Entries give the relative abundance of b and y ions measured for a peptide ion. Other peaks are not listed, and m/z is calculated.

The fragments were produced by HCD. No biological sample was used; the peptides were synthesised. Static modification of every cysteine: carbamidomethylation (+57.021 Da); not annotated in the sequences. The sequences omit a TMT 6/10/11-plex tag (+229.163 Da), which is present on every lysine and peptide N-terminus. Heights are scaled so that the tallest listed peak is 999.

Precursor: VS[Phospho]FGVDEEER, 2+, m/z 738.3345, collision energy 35
[175.119,969] y1
[304.162,999] y2
[329.239,659] b1
[433.204,290] y3
[496.237,60] b2
[562.247,939] y4
[677.274,120] y5
[776.342,40] y6
[799.395,80] b5
[833.364,180] y7
[914.422,130] b6
[980.432,290] y8
[1172.507,30] b8

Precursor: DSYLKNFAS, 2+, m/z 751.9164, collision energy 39
[345.197,999] b1
[432.229,629] b2
[533.321,370] b5 2+
[590.342,779] b6 2+
[595.292,809] b3
[663.877,330] b7 2+
[699.395,190] b8 2+
[708.377,569] b4
[795.456,210] y5
[908.540,230] y6
[1071.604,50] y7
[1158.636,120] y8

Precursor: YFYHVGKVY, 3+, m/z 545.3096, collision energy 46
[182.081,20] y1
[393.234,759] b1
[420.716,20] b4 2+
[540.302,999] b2
[638.407,40] y3
[695.429,190] y4
[703.365,519] b3
[794.497,70] y5
[840.424,30] b4

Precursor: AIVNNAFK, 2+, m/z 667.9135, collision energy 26
[301.207,759] b1
[376.276,999] y1
[414.291,989] b2
[513.360,749] b3
[523.344,370] y2
[594.381,310] y3
[627.403,300] b4
[708.424,320] y4
[741.446,260] b5
[812.483,370] b6
[822.467,789] y5
[921.536,889] y6
[959.551,410] b7
[1034.620,529] y7

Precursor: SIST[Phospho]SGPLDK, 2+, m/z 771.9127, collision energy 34
[317.202,440] b1
[376.276,999] y1
[430.286,390] b2
[491.303,130] y2
[517.318,200] b3
[604.387,20] y3
[701.440,390] y4
[758.461,180] y5
[845.493,300] y6
[1167.550,20] b9

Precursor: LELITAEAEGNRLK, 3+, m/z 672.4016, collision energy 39
[323.234,40] y3 2+
[343.254,490] b1
[376.276,699] y1
[380.256,30] y4 2+
[408.766,999] y5 2+
[472.297,739] b2
[489.360,440] y2
[508.806,699] y7 2+
[573.327,60] y8 2+
[585.381,689] b3
[608.846,120] y9 2+
[645.461,10] y3
[659.370,300] y10 2+
[698.465,440] b4
[715.912,220] y11 2+
[759.504,10] y4
[763.922,140] b12 2+
[772.454,240] y12 2+
[799.513,380] b5
[816.525,110] y5
[820.464,40] b13 2+
[836.975,310] y13 2+
[870.550,140] b6
[945.568,60] y6
[999.592,250] b7
[1016.605,90] y7
[1070.630,70] b8
[1145.648,70] y8
[1199.672,80] b9
[1216.685,70] y9
[1256.694,20] b10
[1317.732,150] y10
[1370.736,10] b11
[1430.816,40] y11
[1543.901,10] y12

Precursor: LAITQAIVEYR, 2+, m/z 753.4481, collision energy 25
[175.119,190] y1
[338.182,999] y2
[343.254,569] b1
[414.291,290] b2
[467.225,40] y3
[527.375,320] b3
[566.293,100] y4
[628.423,100] b4
[750.414,120] y6
[756.482,90] b5
[827.519,200] b6
[940.603,140] b7
[979.521,260] y8
[1039.671,100] b8
[1092.605,140] y9
[1163.642,410] y10
[1168.714,370] b9

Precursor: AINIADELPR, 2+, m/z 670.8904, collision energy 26
[175.119,20] y1
[272.172,110] y2
[301.207,140] b1
[385.256,360] y3
[414.291,130] b2
[514.298,999] y4
[528.334,60] b3
[629.325,20] y5
[641.418,90] b4
[700.362,90] y6
[712.456,60] b5
[813.446,20] y7
[827.482,989] b6
[927.489,150] y8
[956.525,380] b7
[1040.573,150] y9
[1069.609,250] b8

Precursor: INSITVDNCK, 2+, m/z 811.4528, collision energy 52
[343.254,859] b1
[376.276,180] y1
[457.297,999] b2
[536.306,110] y2
[544.329,669] b3
[650.349,80] y3
[657.413,130] b4
[758.461,60] b5
[765.376,30] y4
[972.556,20] b7

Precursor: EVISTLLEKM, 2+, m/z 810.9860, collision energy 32
[359.213,500] b1
[458.281,633] b2
[507.316,366] y2
[571.365,400] b3
[636.359,266] y3
[658.397,266] b4
[736.460,799] b9 2+
[749.443,400] y4
[759.445,233] b5
[862.527,333] y5
[872.529,400] b6
[963.575,333] y6
[985.613,466] b7
[1050.607,999] y7
[1114.656,433] b8
[1163.691,599] y8
[1262.759,466] y9

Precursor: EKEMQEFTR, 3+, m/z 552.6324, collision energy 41
[175.119,999] y1
[276.167,110] y2
[358.739,130] b2 2+
[359.213,220] b1
[423.260,629] b3 2+
[488.781,539] b4 2+
[552.810,789] b5 2+
[617.331,949] b6 2+
[649.342,220] y8 2+
[680.336,160] y5
[690.865,130] b7 2+
[741.389,220] b8 2+
[811.377,340] y6
[845.513,50] b3
[940.419,170] y7
[976.554,60] b4
[1104.612,30] b5
[1233.655,30] b6